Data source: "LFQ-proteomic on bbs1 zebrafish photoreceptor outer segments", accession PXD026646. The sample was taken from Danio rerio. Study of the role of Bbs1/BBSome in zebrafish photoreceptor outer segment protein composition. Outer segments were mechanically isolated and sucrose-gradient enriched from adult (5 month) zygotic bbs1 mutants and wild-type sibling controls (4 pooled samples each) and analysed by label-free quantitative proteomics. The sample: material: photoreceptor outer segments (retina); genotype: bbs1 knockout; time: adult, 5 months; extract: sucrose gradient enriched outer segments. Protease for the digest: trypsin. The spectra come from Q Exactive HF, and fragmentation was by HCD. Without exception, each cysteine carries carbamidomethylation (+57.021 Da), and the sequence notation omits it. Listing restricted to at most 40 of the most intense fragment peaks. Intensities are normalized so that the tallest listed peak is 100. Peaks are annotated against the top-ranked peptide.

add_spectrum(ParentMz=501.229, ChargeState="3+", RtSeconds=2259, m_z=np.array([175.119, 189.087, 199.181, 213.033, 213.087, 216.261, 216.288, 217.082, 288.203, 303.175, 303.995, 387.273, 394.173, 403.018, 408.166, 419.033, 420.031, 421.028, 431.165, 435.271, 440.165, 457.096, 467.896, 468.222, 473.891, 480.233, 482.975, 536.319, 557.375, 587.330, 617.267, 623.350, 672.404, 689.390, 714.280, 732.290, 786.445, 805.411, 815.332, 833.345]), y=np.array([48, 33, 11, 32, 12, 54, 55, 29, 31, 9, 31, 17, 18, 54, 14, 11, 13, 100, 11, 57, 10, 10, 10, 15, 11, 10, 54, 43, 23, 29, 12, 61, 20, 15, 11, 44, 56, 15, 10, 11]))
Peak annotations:
y1	175.12
y2	288.20
y3	435.27
y4	536.32
y5	623.35
b6	617.27
b7	732.29
b8++	440.17
y5-H2O++	303.18
b7-H2O	714.28
b8-CH4SO	815.33
b8-H2O++	431.17
Match: TGTHGYDM(+15.99)STFIR
Match probability: 0.99
Close rivals: none in contention
Modified residues: oxidation on M8
Chemical formula: C64H96N18O22S
Calculated mass: 1500.6667 Da
Measured neutral mass: 1500.665 Da